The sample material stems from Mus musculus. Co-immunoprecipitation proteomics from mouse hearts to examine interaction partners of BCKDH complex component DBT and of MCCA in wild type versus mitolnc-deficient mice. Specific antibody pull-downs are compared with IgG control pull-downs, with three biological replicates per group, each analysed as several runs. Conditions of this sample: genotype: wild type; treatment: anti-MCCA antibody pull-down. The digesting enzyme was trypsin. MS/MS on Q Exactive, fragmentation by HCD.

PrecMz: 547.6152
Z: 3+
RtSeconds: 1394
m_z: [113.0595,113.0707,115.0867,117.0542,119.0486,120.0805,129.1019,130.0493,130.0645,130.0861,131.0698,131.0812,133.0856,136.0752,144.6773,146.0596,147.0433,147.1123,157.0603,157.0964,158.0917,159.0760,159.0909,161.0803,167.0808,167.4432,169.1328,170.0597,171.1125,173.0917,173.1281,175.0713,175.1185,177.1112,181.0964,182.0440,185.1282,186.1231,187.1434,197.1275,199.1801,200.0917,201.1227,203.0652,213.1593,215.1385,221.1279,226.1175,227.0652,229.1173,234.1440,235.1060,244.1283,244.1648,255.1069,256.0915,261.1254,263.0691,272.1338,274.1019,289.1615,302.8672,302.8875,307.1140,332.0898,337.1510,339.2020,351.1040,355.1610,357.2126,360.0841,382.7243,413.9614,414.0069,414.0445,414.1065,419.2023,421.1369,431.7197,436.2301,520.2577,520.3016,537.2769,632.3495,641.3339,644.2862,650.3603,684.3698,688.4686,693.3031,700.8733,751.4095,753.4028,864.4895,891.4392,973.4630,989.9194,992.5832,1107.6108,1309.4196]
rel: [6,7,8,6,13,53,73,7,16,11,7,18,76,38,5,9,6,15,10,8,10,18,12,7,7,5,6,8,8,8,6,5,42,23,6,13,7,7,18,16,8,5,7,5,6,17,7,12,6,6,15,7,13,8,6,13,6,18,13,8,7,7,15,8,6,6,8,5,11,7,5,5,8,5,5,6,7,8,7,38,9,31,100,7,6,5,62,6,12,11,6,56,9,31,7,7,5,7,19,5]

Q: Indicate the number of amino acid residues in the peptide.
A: Peptide length = 14 residues.

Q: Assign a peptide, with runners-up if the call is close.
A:
1. ASDM[Oxidation]IDKLTLTFNR	confident, 99%

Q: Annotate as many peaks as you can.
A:
mz,ion
120.0805,Imm-F
131.0812,a2
158.0917,y1-NH3
159.0760,b2
175.1185,y1
256.0915,b3-H2O
272.1338,y2-NH3
274.1019,b3
289.1615,y2
357.2126,internal IDK
419.2023,y3-NH3
421.1369,b4
436.2301,y3
537.2769,y4
632.3495,y5-H2O
650.3603,y5
684.3698,y11++
751.4095,y6
864.4895,y7
973.4630,b9-H2O
992.5832,y8
1107.6108,y9

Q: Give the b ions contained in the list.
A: b2, b3 and b4.

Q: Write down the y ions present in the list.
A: y1, y2, y3, y4, y5, y6, y7, y8, y9 and y11.

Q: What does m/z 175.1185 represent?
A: Ion: y1. m/z: 175.1185. Corresponds to the last residue (R), charge 1+.

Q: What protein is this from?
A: ATP synthase F(1) complex subunit gamma, mitochondrial (Atp5f1c, Q91VR2), residues 264 to 277.